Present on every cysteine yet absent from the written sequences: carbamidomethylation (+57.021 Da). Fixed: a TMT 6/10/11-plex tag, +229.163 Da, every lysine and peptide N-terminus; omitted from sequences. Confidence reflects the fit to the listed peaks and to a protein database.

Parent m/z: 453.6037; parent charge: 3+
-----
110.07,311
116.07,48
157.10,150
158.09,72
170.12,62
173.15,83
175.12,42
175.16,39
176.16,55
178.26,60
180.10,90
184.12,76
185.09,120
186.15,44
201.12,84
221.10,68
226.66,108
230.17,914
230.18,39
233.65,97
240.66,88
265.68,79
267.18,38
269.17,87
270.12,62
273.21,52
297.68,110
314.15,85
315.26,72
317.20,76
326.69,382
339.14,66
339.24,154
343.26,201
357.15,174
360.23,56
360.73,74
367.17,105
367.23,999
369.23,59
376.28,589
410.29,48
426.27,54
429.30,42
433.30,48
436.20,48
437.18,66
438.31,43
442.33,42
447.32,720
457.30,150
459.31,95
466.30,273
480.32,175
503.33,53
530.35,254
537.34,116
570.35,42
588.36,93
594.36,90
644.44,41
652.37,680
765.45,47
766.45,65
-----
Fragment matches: [(376.28, "y1"), (447.32, "y2"), (594.36, "y3"), (297.68, "y3 2+"), (367.23, "b1"), (184.12, "b1 2+"), (466.30, "b2"), (233.65, "b2 2+"), (537.34, "b3"), (269.17, "b3 2+"), (652.37, "b4"), (326.69, "b4 2+"), (765.45, "b5"), (429.30, "y2-H2O"), (530.35, "y3-CH4SO"), (265.68, "y3-CH4SO 2+"), (339.24, "a1"), (438.31, "a2"), (110.07, "H immonium"), (230.17, "whole tag")]
Likeliest peptide: HVADLM(ox)AK
Chance of being right: 0.99
Modifications: oxidation on M6 | Chemical formula: C54[13C]8H105N13[15N]2O16S | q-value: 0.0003 | Protein: Glycolate oxidase iron-sulfur subunit (Dhaf_4384, B8FVI7) | Position in protein: 403-410 | Neutral mass: 1357.789 Da | Peptide ends: one end was not made by the enzyme | Order not fixed by the main ion series: none

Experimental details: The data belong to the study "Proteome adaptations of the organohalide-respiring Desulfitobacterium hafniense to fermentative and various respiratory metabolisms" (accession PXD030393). Taxon: Desulfitobacterium hafniense DCB-2. The digestion used trypsin. Acquisition: HCD on Orbitrap Fusion Lumos.